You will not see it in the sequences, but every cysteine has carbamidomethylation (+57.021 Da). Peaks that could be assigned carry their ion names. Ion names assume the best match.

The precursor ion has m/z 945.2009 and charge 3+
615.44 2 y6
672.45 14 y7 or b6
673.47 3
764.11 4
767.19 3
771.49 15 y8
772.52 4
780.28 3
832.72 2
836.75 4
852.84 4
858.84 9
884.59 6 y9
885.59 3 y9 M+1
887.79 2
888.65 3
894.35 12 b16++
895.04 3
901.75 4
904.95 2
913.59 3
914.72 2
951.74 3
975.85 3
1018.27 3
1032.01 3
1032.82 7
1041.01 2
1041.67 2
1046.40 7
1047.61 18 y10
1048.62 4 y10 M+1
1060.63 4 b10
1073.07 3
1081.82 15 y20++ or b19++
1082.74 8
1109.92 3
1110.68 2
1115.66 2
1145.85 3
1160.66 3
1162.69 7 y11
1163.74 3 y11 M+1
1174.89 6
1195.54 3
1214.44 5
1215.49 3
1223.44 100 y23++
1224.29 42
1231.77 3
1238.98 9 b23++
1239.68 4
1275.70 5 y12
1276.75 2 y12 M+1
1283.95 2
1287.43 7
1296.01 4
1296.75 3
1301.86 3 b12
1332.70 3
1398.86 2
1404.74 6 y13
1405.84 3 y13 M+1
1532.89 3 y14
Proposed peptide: FLKPSVAGFLLQKELDYLVGAVSNPK, 99%
Modified residues: none
Calculated monoisotopic mass: 2832.5790 Da
Error: +0.7 ppm
Cleavages seen: 11 of 25
Precursor neutral mass: 2832.581 Da

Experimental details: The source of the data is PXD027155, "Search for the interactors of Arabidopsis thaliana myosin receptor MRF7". Species sampled: Arabidopsis thaliana. Sample conditions: strain: Col-0; material: whole seedlings; genotype: overexpression of GFP-ΔMRF7 (lacking DUF593); treatment: GFP-Trap pull-down; time: 2 weeks; medium: half-strength MS agar; extract: GFP-Trap co-immunoprecipitate, in-gel trypsin digest. Proteolytic enzyme: trypsin. The measurements used LTQ Orbitrap Velos as the mass spectrometer and CID for fragmentation. MS2 resolution: low (0.5 m/z tolerance).